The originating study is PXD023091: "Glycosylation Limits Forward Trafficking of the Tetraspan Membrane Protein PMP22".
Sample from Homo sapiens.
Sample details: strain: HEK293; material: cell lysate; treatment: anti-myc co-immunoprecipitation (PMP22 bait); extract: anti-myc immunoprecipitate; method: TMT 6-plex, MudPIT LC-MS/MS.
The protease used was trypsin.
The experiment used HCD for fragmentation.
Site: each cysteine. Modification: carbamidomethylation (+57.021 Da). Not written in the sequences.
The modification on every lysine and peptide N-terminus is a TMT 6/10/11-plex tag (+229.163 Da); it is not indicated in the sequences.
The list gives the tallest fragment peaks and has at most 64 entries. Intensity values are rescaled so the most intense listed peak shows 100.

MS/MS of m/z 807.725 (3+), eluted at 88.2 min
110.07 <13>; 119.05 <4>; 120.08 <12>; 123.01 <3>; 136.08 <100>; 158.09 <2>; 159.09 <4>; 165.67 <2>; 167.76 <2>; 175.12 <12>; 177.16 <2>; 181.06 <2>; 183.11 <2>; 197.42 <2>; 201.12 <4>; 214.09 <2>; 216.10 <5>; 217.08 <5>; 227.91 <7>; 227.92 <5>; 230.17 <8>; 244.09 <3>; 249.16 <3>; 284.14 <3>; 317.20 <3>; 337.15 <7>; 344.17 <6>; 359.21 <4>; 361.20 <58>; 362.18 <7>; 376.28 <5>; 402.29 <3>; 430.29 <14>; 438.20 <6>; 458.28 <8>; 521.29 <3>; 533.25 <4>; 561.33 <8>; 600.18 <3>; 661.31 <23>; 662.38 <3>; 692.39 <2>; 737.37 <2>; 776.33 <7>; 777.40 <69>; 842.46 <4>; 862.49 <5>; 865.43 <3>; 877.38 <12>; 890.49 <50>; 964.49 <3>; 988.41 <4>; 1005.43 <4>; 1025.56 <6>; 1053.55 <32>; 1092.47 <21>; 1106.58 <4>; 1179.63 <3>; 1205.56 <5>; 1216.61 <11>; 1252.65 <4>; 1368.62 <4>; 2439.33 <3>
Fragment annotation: [(175.12, "y1 +R"), (361.20, "y2 +W"), (533.25, "y4 +GD"), (661.31, "y6 +GA"), (776.33, "y7 +D"), (877.38, "y8 +T"), (1005.43, "y9 +Q"), (1092.47, "y10 +S"), (1205.56, "y11 +L"), (1368.62, "y12 +Y"), (317.20, "b1 +S"), (430.29, "b2 +I"), (561.33, "b3 +M"), (662.38, "b4 +T"), (777.40, "b5 +D"), (890.49, "b6 +L"), (1053.55, "b7 +Y"), (1216.61, "b8 +Y"), (158.09, "y1-NH3"), (344.17, "y2-NH3"), (988.41, "y9-NH3"), (402.29, "a2"), (862.49, "a6"), (1025.56, "a7"), (183.11, "internal-LS-H2O"), (201.12, "internal-LS"), (216.10, "internal-SQ"), (217.08, "internal-TD"), (244.09, "internal-DGA"), (136.08, "imm. Y"), (159.09, "imm. W"), (230.17, "cleaved tag")]
Best match: SIMTDLYYLSQTDGAGDWR, probability 99%
Calculated monoisotopic mass: 2420.1521 Da; Backbone bonds with an ion: 16 of 18; From protein: Alpha-(1,6)-fucosyltransferase (FUT8, Q9BYC5); Position in protein: 162-180; Taxon: Homo sapiens